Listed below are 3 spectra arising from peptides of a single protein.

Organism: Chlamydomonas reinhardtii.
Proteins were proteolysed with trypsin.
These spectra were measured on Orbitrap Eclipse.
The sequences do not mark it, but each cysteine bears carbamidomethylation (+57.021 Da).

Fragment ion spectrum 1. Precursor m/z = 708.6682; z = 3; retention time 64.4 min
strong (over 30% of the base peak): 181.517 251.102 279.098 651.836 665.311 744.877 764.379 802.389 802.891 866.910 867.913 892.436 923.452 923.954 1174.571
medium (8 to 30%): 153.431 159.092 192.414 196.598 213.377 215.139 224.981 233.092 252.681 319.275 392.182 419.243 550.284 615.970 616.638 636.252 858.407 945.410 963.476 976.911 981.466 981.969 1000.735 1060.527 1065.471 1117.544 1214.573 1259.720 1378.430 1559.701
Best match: YDLEDWKGGPAQVDMLMR
Certainty: 0.99
Also possible: none close
Fragment assignments: imm W (159.092) | a2+ (251.102) | b2+ (279.098) | b3+ (392.182) | y3+ (419.243) | y4+ (550.284) | y16+++ (615.970) | b5+ (636.252) | y12++ (651.836) | y5+ (665.311) | y13++ (744.877) | y6+ (764.379) | y14++ (802.389) | y14++ M+1 (802.891) | y15++ (866.910) | y7+ (892.436) | y16++ (923.452) | y16++ M+1 (923.954) | y8+ (963.476) | y9+ (1060.527) | y10+ (1117.544) | y11+ (1174.571)

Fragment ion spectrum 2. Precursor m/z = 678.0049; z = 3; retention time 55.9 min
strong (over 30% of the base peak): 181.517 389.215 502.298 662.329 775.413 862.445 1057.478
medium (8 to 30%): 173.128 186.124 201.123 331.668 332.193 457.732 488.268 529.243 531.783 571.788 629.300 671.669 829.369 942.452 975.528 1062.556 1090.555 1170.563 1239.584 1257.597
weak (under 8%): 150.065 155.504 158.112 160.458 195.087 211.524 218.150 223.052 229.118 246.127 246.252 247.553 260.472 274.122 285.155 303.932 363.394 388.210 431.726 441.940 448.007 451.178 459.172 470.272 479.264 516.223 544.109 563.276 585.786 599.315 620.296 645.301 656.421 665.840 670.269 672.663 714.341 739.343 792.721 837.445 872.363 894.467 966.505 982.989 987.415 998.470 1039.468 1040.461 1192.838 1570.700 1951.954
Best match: GKNGLEDDLDISLCLGNAK
Certainty: 0.99
Also possible: none close
Fragment assignments: b2+ (186.124) | y2-NH3+ (201.123) | y2+ (218.150) | int(DL) (229.118) | int(LC-CO) (246.127) | int(LC) (274.122) | int(NGL) (285.155) | y6++ (331.668) | y3+ (332.193) | y7++ (388.210) | y4+ (389.215) | y8++ (431.726) | int(DDLD) (459.172) | b5+ (470.272) | y9-H2O++ (479.264) | y9++ (488.268) | y5+ (502.298) | b10++ (529.243) | b11++ (585.786) | b6+ (599.315) | b12-H2O++ (620.296) | b12++ (629.300) | y6-NH3+ (645.301) | y6+ (662.329) | b7+ (714.341) | y7+ (775.413) | b8+ (829.369) | y8+ (862.445) | b9+ (942.452) | y9+ (975.528) | b10-H2O+ (1039.468) | b10-NH3+ (1040.461) | b10+ (1057.478) | y10+ (1090.555) | b11+ (1170.563) | b12-H2O+ (1239.584) | b12+ (1257.597)

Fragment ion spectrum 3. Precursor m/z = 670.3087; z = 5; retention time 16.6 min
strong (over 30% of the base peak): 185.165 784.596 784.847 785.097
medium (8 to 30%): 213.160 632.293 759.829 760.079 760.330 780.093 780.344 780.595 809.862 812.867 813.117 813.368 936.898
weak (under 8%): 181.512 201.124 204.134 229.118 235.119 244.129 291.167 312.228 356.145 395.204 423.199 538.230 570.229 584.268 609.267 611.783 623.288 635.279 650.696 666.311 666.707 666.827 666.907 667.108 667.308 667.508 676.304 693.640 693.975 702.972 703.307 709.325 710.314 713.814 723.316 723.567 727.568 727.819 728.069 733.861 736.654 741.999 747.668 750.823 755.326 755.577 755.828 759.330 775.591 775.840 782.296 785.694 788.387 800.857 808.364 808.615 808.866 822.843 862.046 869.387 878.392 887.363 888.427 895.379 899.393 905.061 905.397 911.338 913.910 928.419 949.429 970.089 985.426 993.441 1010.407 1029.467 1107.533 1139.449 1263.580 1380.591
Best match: VLVEGHEDDLDEVAAHPEEPHTFATACSSGK
Certainty: 0.99
Also possible: none close
Fragment assignments: a2+ (185.165) | y2+ (204.134) | b2+ (213.160) | int(ATA) (244.129) | y3+ (291.167) | b3+ (312.228) | int(PEE) (356.145) | int(VEGH) (423.199) | y5+ (538.230) | y6+ (609.267) | b11++ (611.783) | y12-H2O++ (623.288) | y12++ (632.293) | y19+++ (666.311) | parent-H2O^5 (666.707) | parent-NH3^5 (666.907) | parent-NH3^5 M+1 (667.108) | parent-NH3^5 M+2 (667.308) | parent-NH3^5 M+3 (667.508) | b12++ (676.304) | y20+++ (709.325) | y7+ (710.314) | y21+++ (747.668) | y15-H2O++ (800.857) | y15++ (809.862) | y24+++ (862.046) | y16-H2O++ (869.387) | y16++ (878.392) | y25+++ (905.061) | y17-NH3++ (905.397) | y17++ (913.910) | y9+ (928.419) | y18++ (949.429) | y10+ (1029.467) | b10+ (1107.533) | y12+ (1263.580)

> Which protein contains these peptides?
EML-like second beta-propeller domain-containing protein (CHLRE_06g303400v5, A0A2K3DR49).